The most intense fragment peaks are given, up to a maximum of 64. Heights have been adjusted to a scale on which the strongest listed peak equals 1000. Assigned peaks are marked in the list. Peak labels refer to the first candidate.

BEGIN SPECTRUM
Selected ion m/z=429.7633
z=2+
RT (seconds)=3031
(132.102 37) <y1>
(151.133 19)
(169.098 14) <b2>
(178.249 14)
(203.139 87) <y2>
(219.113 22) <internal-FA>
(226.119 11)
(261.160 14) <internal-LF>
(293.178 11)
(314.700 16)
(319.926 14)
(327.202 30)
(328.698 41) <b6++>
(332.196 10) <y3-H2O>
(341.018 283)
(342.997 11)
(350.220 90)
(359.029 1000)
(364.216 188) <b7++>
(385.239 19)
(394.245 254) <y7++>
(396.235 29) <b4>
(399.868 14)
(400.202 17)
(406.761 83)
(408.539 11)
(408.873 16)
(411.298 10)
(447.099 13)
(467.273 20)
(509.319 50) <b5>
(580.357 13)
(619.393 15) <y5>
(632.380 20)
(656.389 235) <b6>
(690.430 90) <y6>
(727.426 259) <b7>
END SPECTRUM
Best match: APARLFAL, probability 99%
Modified residues: none; Elemental formula: C41H67N11O9; Monoisotopic mass: 857.5123 Da; Precursor mass error: -0.3 ppm; Matched intensity: 44%; Cleavages seen: 7 of 7; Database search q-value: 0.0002; From protein: Syndecan-4 (SDC4, P31431); Residues: 2-9; Taxon: Homo sapiens; Measured neutral mass: 857.512 Da

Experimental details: Sampled organism(s): Homo sapiens. Recorded for this sample: material: CD34-enriched hematopoietic progenitor cells from mobilized blood; clinical group: benign (no hematological malignancy); extract: HLA class I peptides (W6/32 immunoaffinity); method: nano-LC-MS/MS, Orbitrap Fusion Lumos, CID, positive. Prep note: protease digestion skipped. MS/MS fragmentation: CID.